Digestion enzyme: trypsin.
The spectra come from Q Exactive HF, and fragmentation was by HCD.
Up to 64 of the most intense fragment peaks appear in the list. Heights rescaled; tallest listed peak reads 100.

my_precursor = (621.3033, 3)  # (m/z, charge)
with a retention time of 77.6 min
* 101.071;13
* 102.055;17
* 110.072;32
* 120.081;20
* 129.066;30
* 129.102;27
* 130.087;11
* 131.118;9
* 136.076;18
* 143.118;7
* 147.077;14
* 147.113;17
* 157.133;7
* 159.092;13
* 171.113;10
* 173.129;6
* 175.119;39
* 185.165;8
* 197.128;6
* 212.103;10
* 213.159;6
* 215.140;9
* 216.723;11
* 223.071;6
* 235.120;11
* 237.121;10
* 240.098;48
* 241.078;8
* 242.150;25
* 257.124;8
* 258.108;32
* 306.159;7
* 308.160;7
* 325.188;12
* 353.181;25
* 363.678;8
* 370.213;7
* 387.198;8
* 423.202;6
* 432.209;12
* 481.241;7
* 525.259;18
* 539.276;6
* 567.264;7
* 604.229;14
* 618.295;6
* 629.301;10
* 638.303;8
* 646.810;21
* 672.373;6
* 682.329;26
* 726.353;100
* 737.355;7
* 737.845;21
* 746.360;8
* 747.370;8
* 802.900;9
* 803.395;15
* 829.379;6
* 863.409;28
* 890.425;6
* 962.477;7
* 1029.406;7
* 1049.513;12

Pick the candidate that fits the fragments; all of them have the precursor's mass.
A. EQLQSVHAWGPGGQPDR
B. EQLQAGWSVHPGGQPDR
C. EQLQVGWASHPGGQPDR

Result: B, EQLQAGWSVHPGGQPDR. Count of matched b and y ions: 9 for A, 16 for B and 11 for C.

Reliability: 99%
Assigned peaks: 175.119 y1 +R, 387.198 y3 +PD, 629.301 y6 +GGQ, 726.353 y7 +P, 363.678 y7++, 863.409 y8 +H, 432.209 y8++, 962.477 y9 +V, 1049.513 y10 +S, 525.259 y10++, 618.295 y11++ +W, 646.810 y12++ +G, 682.329 y13++ +A, 746.360 y14++ +Q, 802.900 y15++ +L, 258.108 b2 +EQ, 423.202 y8-H2O++, 638.303 y12-NH3++, 737.355 y14-H2O++, 737.845 y14-NH3++, 240.098 b2-H2O, 241.078 b2-NH3, 353.181 b3-H2O, 481.241 b4-H2O, 102.055 a1, 129.066 internal AG, 212.103 internal PGG, 235.120 internal HP, 242.150 internal QL, 257.124 internal QAG, 101.071 imm(Q), 110.072 imm(H), 159.092 imm(W), 803.395 y15++ isotope